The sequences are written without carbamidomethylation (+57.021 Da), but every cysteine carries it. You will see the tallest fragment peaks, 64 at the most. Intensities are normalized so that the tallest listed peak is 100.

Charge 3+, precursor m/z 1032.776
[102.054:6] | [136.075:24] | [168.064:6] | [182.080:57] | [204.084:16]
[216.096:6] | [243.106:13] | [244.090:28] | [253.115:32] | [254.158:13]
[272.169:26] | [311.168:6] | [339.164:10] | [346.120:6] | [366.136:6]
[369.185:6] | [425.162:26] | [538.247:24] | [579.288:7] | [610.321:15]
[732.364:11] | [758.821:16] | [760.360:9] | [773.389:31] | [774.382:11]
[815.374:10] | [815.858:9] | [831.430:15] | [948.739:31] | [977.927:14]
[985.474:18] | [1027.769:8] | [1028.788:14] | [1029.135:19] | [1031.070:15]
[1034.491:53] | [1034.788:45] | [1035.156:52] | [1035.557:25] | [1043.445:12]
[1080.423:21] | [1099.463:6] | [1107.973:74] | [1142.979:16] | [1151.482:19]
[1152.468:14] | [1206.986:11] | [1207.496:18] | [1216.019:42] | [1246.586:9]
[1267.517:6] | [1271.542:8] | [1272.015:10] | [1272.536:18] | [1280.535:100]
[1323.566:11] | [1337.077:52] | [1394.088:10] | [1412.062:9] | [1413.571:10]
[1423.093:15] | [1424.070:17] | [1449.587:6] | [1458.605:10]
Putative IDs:
- RPDIQYPDATDEDITSHMESEELNGAY | 0.99
Share of listed intensity explained: 52%
Observed mass: 3095.306 Da
Cleavage: one end was not made by the enzyme
Residues whose order the peaks leave open: R1-P2, I4-Q5, P7-D8, A9-T10, D11-D13, T15-H17
What each peak is:
102.054 → immonium E
136.075 → immonium Y
182.080 → y1
243.106 → internal NGA
253.115 → y2
254.158 → b2
346.120 → internal TDE
369.185 → b3
579.288 → b10^2+
610.321 → b5
758.821 → b13^2+
773.389 → b6
815.374 → b14^2+
977.927 → b17^2+
985.474 → b8
1043.445 → b18^2+
1099.463 → b19-17^2+
1107.973 → b19^2+
1142.979 → b20-17^2+
1151.482 → b20^2+
1206.986 → b21-18^2+
1207.496 → b21-17^2+
1216.019 → b21^2+
1271.542 → b22-18^2+
1272.015 → b22-17^2+
1280.535 → b22^2+
1337.077 → b23^2+
1394.088 → b24^2+
1413.571 → y25-17^2+
1449.587 → y13-18

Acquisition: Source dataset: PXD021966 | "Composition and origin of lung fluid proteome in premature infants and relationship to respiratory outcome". The sample material stems from Homo sapiens. Sample conditions: material: tracheal aspirate; clinical group: intubated premature infant with lung injury. enzyme=trypsin. Recorded with HCD fragmentation (instrument: Q Exactive).